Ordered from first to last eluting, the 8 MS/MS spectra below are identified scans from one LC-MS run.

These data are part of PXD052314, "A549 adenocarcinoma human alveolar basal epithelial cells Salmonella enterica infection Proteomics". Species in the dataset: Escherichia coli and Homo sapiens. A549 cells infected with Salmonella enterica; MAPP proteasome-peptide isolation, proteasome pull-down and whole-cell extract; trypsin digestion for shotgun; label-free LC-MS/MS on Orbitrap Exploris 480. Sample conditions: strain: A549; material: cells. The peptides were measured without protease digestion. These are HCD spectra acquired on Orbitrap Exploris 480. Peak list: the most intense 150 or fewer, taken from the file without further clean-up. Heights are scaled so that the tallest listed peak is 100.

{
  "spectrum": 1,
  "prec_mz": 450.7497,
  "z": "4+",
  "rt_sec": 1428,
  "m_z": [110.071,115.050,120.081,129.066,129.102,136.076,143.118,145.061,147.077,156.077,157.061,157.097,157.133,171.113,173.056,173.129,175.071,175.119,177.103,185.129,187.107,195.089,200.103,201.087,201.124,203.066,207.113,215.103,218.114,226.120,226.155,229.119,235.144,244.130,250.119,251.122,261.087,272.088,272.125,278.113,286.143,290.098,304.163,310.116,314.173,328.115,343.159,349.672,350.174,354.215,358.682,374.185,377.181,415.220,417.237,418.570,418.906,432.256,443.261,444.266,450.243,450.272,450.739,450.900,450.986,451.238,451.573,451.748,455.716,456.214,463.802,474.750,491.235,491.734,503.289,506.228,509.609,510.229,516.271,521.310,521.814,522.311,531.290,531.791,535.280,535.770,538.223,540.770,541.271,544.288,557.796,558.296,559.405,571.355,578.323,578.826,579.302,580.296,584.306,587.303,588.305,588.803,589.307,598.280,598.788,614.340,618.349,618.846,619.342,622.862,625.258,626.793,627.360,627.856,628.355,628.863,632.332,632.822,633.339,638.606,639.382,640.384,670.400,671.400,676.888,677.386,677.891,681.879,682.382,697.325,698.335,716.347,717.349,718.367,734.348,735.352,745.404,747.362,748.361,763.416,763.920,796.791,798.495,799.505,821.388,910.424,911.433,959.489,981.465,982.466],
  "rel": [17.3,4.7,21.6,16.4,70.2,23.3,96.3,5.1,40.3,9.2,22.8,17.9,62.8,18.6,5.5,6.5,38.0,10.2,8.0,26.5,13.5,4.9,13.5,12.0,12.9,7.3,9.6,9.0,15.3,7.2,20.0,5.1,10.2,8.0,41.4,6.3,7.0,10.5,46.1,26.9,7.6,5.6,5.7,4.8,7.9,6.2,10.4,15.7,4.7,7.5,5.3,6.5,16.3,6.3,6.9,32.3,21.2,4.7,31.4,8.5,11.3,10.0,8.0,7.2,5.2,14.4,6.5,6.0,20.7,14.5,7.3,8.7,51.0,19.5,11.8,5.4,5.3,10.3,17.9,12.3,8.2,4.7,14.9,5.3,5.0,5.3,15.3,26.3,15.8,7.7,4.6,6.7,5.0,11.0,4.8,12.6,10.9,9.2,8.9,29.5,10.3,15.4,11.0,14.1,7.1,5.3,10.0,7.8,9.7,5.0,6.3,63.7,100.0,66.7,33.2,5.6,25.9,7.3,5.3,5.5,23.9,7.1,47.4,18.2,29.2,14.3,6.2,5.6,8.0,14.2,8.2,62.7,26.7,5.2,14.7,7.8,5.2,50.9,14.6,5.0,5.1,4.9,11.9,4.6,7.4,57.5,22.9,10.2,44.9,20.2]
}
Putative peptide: GINYVPDDKKPNGRKV
Reliability: 0.99
Alternative assignments: none in contention
Modifications: none | Precursor error: +0.4 ppm | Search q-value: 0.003 | Organism: Homo sapiens | Order not shown by the fragments: G1-I2, N3-Y4, P11-V16
Assigned peaks:
mz,ion
136.076,immonium Y
143.118,a2
171.113,b2
328.115,int. PDD
377.181,int. NYV
418.570,y11^3+
418.906,y11^3+ M+1
463.802,y8^2+
521.310,y9^2+
521.814,y9^2+ M+1
522.311,y9^2+ M+2
578.826,y10^2+
584.306,int. PDDKK
618.349,y11-H2O^2+
618.846,y11-H2O^2+ M+1
670.400,y6
671.400,y6 M+1
676.888,y12^2+
677.386,y12^2+ M+1
677.891,y12^2+ M+2
798.495,y7
799.505,y7 M+1

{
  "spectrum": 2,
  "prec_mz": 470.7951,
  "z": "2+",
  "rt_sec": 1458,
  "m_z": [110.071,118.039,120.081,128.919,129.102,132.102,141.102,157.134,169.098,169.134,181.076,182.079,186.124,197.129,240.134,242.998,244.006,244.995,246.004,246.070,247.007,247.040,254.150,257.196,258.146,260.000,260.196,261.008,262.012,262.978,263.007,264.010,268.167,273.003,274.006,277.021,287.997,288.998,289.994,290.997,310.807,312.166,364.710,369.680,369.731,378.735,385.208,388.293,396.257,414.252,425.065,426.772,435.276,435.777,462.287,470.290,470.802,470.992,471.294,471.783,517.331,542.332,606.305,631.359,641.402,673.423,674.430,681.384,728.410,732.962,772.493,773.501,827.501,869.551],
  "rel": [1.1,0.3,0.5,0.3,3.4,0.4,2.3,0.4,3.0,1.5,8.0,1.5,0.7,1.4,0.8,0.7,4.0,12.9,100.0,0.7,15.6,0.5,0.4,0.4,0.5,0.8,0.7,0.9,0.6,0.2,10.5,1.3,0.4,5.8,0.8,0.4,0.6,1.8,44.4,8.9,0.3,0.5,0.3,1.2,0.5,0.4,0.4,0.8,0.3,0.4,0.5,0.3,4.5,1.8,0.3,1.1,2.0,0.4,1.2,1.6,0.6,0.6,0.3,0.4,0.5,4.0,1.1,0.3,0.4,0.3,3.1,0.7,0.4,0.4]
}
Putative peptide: APVGVEKKL
Reliability: 0.90
Alternative assignments: none in contention
Modifications: none | Precursor error: +0.4 ppm | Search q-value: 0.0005 | Organism: Homo sapiens | Order not shown by the fragments: G4-V5
Assigned peaks:
mz,ion
132.102,y1
141.102,a2
169.098,b2
260.196,y2
268.167,b3
388.293,y3
426.772,y8-NH3^2+
435.276,y8^2+
435.777,y8^2+ M+1
462.287,parent-NH3^2+
517.331,y4
673.423,y6
674.430,y6 M+1
681.384,b7
772.493,y7
773.501,y7 M+1
869.551,y8

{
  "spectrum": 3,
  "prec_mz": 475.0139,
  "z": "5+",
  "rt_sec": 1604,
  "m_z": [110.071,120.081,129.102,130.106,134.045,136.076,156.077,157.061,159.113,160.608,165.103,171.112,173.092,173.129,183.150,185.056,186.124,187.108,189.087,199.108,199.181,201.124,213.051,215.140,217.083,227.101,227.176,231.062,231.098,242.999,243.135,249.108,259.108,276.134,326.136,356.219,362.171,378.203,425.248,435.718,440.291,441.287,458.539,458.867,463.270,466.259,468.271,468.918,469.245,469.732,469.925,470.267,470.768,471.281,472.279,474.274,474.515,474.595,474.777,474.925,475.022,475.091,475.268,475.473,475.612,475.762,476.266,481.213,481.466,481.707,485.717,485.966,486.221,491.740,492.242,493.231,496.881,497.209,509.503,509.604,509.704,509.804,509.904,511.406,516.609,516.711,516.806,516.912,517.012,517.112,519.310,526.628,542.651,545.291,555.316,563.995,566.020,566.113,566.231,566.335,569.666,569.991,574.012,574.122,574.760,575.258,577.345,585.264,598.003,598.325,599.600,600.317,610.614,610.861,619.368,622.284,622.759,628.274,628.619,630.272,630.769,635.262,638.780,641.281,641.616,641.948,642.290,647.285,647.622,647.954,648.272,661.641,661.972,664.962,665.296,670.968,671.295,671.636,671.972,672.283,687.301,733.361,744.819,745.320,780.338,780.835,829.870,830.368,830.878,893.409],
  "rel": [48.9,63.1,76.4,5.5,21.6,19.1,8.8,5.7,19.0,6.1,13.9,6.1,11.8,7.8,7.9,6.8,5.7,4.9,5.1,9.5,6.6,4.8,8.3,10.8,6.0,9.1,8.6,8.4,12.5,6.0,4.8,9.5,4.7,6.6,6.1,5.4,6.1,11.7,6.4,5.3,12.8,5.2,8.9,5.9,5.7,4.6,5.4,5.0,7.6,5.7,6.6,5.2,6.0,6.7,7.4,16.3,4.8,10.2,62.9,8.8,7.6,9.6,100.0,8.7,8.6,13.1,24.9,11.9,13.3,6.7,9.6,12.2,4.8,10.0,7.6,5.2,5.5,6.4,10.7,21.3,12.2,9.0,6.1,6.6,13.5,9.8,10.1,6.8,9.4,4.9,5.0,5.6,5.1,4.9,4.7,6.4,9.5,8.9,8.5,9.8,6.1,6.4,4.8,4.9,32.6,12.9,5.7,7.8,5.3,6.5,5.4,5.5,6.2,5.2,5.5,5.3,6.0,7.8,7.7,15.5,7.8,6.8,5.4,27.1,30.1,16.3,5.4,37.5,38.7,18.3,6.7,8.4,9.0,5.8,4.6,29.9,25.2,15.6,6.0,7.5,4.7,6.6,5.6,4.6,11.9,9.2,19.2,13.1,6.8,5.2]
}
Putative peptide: PESKDDKHGSYEDAVHSGALND
Reliability: 0.90
Alternative assignments: none in contention
Modifications: none | Precursor error: -1.2 ppm | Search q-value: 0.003 | Organism: Homo sapiens | Order not shown by the fragments: P1-E2, S3-D6, K7-E12, H16-S17, L20-N21
Assigned peaks:
mz,ion
110.071,immonium H
134.045,y1
136.076,immonium Y
199.108,a2
227.101,b2
231.062,y2-NH3
458.539,b12^3+
496.881,b13^3+
628.274,b17^3+
647.285,b18^3+
647.622,b18^3+ M+1
647.954,b18^3+ M+2
670.968,b19^3+
672.283,b6
687.301,b12^2+
744.819,b13^2+
745.320,b13^2+ M+1
780.338,b14^2+
780.835,b14^2+ M+1
829.870,b15^2+
830.368,b15^2+ M+1

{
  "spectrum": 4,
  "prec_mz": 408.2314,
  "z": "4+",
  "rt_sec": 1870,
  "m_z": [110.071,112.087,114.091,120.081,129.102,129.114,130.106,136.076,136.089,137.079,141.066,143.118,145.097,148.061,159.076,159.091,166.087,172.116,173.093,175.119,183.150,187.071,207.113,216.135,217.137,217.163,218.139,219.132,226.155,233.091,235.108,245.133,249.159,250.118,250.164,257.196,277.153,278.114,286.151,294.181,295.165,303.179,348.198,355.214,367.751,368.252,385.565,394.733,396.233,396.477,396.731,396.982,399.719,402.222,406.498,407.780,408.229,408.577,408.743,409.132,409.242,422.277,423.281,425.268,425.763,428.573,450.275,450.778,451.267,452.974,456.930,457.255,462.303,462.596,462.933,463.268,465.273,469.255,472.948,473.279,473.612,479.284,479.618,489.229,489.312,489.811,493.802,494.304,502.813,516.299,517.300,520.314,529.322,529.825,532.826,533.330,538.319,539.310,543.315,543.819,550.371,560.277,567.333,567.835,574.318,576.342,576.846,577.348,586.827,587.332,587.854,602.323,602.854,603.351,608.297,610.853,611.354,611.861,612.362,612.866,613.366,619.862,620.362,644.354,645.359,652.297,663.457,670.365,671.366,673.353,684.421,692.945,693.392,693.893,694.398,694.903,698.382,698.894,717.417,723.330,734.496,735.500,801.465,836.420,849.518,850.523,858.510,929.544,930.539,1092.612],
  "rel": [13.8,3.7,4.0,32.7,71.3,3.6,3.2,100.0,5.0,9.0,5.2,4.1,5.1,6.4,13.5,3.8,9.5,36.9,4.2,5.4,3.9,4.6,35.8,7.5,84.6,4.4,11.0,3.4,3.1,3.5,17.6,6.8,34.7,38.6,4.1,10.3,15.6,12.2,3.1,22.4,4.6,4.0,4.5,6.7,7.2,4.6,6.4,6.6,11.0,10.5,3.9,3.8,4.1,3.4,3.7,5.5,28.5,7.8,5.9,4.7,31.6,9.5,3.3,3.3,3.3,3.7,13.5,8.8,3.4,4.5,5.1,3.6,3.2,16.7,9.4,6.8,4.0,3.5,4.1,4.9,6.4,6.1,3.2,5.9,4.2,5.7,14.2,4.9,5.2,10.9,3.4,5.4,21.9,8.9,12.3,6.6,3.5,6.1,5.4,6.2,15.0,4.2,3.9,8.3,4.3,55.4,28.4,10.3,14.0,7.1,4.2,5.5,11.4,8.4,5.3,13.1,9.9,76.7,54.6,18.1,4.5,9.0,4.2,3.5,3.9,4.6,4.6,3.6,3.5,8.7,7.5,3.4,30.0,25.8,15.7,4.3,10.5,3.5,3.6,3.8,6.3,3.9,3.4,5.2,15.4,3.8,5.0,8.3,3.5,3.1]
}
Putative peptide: MIYASSKDAIKKKF
Reliability: 0.99
Alternative assignments: none in contention
Modifications: none | Precursor error: +0.3 ppm | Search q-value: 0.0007 | Order not shown by the fragments: M1-I2
Assigned peaks:
mz,ion
120.081,immonium F
136.076,immonium Y
137.079,immonium Y M+1
141.066,int. AS-H2O
159.076,int. AS
166.087,y1
187.071,int. DA
207.113,int. YA-CO
216.135,int. SK
217.137,a2
218.139,a2 M+1
235.108,int. YA
245.133,b2
257.196,int. KK
277.153,y2-NH3
294.181,y2
367.751,y6^2+
368.252,y6^2+ M+1
408.229,parent^4+
422.277,y3
423.281,y3 M+1
425.268,y7^2+
462.596,y12^3+
462.933,y12^3+ M+1
463.268,y12^3+ M+2
489.312,y8^2+
532.826,y9^2+
533.330,y9^2+ M+1
550.371,y4
567.333,y10-H2O^2+
567.835,y10-NH3^2+
576.342,y10^2+
576.846,y10^2+ M+1
577.348,y10^2+ M+2
602.854,y11-H2O^2+
603.351,y11-H2O^2+ M+1
611.861,y11^2+
612.362,y11^2+ M+1
612.866,y11^2+ M+2
613.366,y11^2+ M+3
663.457,y5
693.392,y12^2+
693.893,y12^2+ M+1
694.398,y12^2+ M+2
694.903,y12^2+ M+3
734.496,y6
735.500,y6 M+1
849.518,y7
850.523,y7 M+1

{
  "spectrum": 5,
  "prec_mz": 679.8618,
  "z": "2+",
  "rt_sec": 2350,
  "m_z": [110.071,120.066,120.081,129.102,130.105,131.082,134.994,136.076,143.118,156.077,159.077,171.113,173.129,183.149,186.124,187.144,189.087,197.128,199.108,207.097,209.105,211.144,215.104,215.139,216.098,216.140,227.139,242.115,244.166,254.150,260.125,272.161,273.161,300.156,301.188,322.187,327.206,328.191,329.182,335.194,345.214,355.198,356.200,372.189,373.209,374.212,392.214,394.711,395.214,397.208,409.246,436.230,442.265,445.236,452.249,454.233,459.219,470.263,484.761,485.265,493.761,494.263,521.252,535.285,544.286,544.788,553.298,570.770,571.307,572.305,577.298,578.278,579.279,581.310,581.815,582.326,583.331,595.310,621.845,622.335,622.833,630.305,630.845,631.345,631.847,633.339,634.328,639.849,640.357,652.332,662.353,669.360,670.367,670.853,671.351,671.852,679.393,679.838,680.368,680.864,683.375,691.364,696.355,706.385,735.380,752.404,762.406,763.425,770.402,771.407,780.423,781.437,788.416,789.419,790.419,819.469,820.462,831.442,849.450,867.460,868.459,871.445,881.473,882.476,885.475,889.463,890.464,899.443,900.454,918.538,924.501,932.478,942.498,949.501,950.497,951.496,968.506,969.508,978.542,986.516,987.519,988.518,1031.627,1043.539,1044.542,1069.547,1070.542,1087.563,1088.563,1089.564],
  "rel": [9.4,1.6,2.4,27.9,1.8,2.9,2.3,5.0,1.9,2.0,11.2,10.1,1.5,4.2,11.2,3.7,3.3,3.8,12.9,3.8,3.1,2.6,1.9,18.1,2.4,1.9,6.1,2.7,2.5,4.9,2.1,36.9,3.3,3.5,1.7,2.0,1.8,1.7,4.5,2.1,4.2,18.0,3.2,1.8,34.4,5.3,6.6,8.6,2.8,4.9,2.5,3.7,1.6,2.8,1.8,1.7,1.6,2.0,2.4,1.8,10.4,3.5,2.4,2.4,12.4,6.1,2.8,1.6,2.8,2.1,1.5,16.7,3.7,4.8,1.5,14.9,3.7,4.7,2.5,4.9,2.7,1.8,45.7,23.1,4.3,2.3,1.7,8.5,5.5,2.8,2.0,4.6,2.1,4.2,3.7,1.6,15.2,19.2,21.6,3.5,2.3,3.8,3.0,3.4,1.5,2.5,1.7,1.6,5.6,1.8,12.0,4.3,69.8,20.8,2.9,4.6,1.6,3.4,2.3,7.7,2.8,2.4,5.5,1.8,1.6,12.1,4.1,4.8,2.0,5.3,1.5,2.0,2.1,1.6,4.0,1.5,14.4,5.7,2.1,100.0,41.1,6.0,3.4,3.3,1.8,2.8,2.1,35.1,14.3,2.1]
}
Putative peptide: TGITPTPLGEGKST
Reliability: 0.99
Alternative assignments: none in contention
Modifications: none | Precursor error: +0.1 ppm | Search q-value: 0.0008 | Organism: Homo sapiens | Order not shown by the fragments: T1-G2
Assigned peaks:
mz,ion
120.066,y1
131.082,a2
143.118,int. GI-CO
159.077,b2
171.113,int. GI
183.149,int. PL-CO
186.124,int. GK
187.144,int. IT-CO
189.087,y2-H2O
197.128,int. IT-H2O
199.108,int. TP
207.097,y2
211.144,int. PL
215.139,int. IT
216.140,int. IT M+1
244.166,a3
254.150,b3-H2O
272.161,b3
273.161,b3 M+1
300.156,int. TPT
335.194,y3
345.214,a4
355.198,b4-H2O
356.200,b4-H2O M+1
372.189,int. GEGK
373.209,b4
374.212,b4 M+1
392.214,y4
394.711,y8^2+
395.214,y8^2+ M+1
397.208,int. TPTP
409.246,int. PTPL
436.230,y9-H2O^2+
442.265,a5
445.236,y9^2+
452.249,b5-H2O
454.233,int. PLGEG
470.263,b5
484.761,y10-H2O^2+
485.265,y10-H2O^2+ M+1
493.761,y10^2+
494.263,y10^2+ M+1
521.252,y5
535.285,y11-H2O^2+
544.286,y11^2+
544.788,y11^2+ M+1
553.298,b6-H2O
571.307,b6
578.278,y6
579.279,y6 M+1
582.326,int. PLGEGK
583.331,int. PLGEGK M+1
595.310,int. PTPLGE
670.853,parent-H2O^2+
671.351,parent-H2O^2+ M+1
671.852,parent-H2O^2+ M+2
691.364,y7
770.402,y8-H2O
771.407,y8-H2O M+1
788.416,y8
789.419,y8 M+1
790.419,y8 M+2
871.445,y9-H2O
889.463,y9
890.464,y9 M+1
949.501,b10-H2O
968.506,y10-H2O
969.508,y10-H2O M+1
986.516,y10
987.519,y10 M+1
988.518,y10 M+2
1069.547,y11-H2O
1070.542,y11-H2O M+1
1087.563,y11
1088.563,y11 M+1
1089.564,y11 M+2

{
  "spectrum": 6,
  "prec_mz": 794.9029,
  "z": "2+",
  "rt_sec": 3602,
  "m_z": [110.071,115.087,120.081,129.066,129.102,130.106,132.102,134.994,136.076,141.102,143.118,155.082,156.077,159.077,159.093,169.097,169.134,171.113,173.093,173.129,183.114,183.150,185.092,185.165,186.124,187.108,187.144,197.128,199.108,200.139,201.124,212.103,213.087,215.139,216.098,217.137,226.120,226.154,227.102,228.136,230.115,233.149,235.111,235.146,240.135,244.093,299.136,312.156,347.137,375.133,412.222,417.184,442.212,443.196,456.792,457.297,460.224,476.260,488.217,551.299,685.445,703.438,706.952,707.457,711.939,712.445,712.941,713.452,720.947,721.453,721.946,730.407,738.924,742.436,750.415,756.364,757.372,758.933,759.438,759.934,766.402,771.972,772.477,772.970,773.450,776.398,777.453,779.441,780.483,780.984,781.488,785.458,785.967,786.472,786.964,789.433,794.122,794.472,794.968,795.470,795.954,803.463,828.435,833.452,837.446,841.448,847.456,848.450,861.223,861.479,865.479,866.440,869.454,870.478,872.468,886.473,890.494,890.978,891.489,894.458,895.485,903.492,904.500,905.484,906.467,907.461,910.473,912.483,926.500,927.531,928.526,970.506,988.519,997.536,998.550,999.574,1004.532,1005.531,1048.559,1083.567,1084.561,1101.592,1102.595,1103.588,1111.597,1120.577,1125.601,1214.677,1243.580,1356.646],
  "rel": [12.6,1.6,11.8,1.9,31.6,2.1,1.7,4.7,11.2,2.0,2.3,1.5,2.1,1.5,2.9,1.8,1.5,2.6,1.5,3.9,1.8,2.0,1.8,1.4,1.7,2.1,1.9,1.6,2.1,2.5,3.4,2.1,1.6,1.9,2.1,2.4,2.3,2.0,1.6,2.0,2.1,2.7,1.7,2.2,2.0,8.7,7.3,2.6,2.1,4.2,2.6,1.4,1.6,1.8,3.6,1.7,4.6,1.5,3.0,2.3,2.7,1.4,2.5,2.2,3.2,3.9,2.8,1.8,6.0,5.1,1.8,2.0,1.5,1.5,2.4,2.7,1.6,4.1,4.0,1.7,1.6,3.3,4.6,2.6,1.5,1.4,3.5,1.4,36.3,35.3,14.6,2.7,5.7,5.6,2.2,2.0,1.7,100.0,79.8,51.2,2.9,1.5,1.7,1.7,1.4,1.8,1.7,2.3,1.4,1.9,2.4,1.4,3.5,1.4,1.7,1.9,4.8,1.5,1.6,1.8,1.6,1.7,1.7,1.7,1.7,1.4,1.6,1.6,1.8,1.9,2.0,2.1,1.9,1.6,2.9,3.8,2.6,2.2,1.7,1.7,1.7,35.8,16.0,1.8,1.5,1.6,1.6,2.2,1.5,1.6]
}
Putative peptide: AGDMLPNSTERAITI
Reliability: 0.99
Alternative assignments: none in contention
Modifications: none | Precursor error: -0.9 ppm | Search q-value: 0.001 | Order not shown by the fragments: A1-G2, T9-A12
Assigned peaks:
mz,ion
129.066,b2
132.102,y1
215.139,y2-H2O
216.098,a3
233.149,y2
244.093,b3
299.136,int. PNS
347.137,a4
375.133,b4
412.222,int. LPNS
460.224,a5
488.217,b5
551.299,y10^2+
785.458,y7-H2O
803.463,y7
890.494,y8
1004.532,y9
1005.531,y9 M+1
1083.567,y10-H2O
1084.561,y10-H2O M+1
1101.592,y10
1102.595,y10 M+1
1214.677,y11
1243.580,b12
1356.646,b13

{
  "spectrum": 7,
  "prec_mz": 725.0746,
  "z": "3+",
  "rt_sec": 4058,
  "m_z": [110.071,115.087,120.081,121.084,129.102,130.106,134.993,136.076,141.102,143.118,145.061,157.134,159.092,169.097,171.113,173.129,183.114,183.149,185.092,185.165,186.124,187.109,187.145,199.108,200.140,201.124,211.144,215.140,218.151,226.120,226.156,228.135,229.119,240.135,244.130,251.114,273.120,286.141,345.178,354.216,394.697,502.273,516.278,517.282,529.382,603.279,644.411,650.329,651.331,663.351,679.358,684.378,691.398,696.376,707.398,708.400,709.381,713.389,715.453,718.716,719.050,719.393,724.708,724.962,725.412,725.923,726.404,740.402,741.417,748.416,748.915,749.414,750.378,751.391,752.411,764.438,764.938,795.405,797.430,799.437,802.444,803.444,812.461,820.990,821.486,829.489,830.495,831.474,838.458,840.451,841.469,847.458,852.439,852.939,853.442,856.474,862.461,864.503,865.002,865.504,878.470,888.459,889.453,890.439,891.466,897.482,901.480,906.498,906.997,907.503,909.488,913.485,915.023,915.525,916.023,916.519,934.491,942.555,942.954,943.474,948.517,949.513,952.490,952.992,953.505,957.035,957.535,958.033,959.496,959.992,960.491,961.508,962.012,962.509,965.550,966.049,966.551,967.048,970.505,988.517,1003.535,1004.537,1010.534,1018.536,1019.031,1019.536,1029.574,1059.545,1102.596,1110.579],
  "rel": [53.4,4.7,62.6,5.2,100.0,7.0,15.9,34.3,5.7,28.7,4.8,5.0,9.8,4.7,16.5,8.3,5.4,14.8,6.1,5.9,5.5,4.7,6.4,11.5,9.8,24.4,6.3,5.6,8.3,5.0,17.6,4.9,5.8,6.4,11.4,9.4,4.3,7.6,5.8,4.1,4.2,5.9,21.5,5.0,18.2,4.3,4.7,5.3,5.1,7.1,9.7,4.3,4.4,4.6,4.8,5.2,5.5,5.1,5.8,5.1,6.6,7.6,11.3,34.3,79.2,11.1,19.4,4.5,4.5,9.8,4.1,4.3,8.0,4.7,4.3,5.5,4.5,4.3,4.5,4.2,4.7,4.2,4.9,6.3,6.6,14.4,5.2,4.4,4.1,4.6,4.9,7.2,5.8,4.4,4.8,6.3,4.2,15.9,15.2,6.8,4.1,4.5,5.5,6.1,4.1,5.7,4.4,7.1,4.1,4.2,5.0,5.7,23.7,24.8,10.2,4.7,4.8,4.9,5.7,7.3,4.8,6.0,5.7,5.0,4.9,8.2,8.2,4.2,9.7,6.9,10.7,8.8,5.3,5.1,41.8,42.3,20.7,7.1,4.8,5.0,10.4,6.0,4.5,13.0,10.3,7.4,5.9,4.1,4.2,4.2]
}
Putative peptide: SGVTTSLRFPGQLNADLRKL
Reliability: 0.99
Alternative assignments: none in contention
Modifications: none | Precursor error: +0.2 ppm | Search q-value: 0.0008 | Order not shown by the fragments: S1-G2, P10-L13, L17-L20
Assigned peaks:
mz,ion
120.081,immonium F
121.084,immonium F M+1
145.061,b2
200.140,y3-NH3^2+
226.120,b3-H2O
244.130,b3
345.178,b4
529.382,y4
644.411,y5
715.453,y6
719.393,parent-NH3^3+
764.438,y13^2+
764.938,y13^2+ M+1
802.444,b8
803.444,b8 M+1
812.461,y7-NH3
820.990,y14^2+
821.486,y14^2+ M+1
829.489,y7
830.495,y7 M+1
864.503,y15^2+
865.002,y15^2+ M+1
865.504,y15^2+ M+2
915.023,y16^2+
915.525,y16^2+ M+1
916.023,y16^2+ M+2
916.519,y16^2+ M+3
948.517,b18-H2O^2+
949.513,b9
957.035,y17-NH3^2+
957.535,y17-NH3^2+ M+1
958.033,y17-NH3^2+ M+2
965.550,y17^2+
966.049,y17^2+ M+1
966.551,y17^2+ M+2
967.048,y17^2+ M+3

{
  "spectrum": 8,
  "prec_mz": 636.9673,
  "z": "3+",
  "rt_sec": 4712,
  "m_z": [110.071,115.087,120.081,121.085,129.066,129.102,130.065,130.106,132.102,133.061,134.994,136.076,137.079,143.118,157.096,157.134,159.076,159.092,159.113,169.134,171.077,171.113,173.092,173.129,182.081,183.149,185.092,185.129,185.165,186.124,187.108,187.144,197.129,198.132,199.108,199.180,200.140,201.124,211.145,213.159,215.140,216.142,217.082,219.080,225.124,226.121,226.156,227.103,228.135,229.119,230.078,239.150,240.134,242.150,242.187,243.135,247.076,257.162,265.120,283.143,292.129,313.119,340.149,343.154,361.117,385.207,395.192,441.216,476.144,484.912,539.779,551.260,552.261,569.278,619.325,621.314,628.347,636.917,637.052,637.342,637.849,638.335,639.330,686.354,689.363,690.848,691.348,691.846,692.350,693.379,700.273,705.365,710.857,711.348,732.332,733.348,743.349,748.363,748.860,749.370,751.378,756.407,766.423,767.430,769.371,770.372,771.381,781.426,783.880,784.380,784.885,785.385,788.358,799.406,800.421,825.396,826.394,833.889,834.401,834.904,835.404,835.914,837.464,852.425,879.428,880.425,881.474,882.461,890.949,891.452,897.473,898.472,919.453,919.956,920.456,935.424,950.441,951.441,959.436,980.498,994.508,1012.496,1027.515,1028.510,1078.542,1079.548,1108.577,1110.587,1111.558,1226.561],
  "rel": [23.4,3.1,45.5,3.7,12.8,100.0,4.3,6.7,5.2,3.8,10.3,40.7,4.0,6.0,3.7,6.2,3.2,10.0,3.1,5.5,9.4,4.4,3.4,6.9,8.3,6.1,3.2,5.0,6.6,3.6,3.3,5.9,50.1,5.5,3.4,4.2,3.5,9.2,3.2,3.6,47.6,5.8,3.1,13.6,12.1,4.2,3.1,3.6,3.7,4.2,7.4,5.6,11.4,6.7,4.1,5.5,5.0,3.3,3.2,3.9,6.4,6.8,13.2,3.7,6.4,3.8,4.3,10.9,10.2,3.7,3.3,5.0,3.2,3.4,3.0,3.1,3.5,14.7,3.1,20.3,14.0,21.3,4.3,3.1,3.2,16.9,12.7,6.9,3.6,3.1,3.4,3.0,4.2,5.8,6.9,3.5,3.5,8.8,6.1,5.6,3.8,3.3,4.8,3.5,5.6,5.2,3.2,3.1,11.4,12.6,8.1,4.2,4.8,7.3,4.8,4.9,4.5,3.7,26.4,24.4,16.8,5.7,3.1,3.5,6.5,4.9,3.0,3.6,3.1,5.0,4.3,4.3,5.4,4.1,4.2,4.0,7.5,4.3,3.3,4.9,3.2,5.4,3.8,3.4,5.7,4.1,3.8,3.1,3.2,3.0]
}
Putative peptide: EIDMNDIKAFYQKMY
Reliability: 0.99
Alternative assignments: none in contention
Modifications: none | Precursor error: +0.2 ppm | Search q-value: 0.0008 | Organism: Homo sapiens | Order not shown by the fragments: E1-I2, D3-M4, N5-I7, A9-F10
Assigned peaks:
mz,ion
120.081,immonium F
121.085,immonium F M+1
136.076,immonium Y
137.079,immonium Y M+1
182.081,y1
215.140,a2
216.142,a2 M+1
225.124,b2-H2O
243.135,b2
313.119,y2
340.149,b3-H2O
361.117,int. DMN
441.216,y3
476.144,int. DMND
539.779,y8^2+
569.278,y4
700.273,b6-H2O
710.857,y11^2+
732.332,y5
833.889,y13^2+
950.441,y7
951.441,y7 M+1
959.436,b8
1012.496,b9-H2O
1078.542,y8
1079.548,y8 M+1